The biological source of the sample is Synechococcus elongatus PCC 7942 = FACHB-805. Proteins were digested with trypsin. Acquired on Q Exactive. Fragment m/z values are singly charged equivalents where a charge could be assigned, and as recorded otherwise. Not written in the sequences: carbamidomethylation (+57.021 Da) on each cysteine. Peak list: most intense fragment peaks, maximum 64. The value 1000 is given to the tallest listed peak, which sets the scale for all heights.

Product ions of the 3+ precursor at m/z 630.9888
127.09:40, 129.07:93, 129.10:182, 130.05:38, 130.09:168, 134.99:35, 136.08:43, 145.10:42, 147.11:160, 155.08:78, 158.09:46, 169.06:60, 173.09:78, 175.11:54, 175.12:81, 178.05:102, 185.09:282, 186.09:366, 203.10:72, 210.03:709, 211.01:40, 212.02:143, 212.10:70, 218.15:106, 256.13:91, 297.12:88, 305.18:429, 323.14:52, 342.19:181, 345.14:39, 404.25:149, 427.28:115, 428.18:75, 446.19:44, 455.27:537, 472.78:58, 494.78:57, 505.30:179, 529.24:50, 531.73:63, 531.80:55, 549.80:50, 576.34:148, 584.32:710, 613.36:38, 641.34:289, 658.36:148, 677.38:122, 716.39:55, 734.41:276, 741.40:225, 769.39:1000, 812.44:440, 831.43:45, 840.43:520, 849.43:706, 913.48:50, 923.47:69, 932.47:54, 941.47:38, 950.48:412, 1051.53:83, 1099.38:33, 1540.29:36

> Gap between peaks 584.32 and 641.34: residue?
The distance between the peaks is 57.02, which fits the residue mass of glycine (G), 57.02.

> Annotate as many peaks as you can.
129.10  y1-H2O
130.09  y1-NH3
145.10  internal AT-CO
147.11  y1
155.08  internal AT-H2O
158.09  internal GQ-CO
173.09  internal AT
175.11  internal TT-CO
185.09  internal TT-H2O
186.09  internal GQ
203.10  internal TT
218.15  y2
305.18  y3
342.19  b3
345.14  internal N[+0.9840]GTA
404.25  y4
427.28  a4
455.27  b4
505.30  y5
576.34  y6
584.32  b5
641.34  b6
677.38  y7
716.39  y8-H2O
734.41  y8
741.40  a7
769.39  b7
812.44  a8
831.43  y9-H2O
840.43  b8
849.43  y9
923.47  b9-H2O
932.47  y10-H2O
950.48  y10
1051.53  y11

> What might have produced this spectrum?
RGQIEGQATTN[+0.9840]GTATVSAK
Confidence: 99%
Next best: none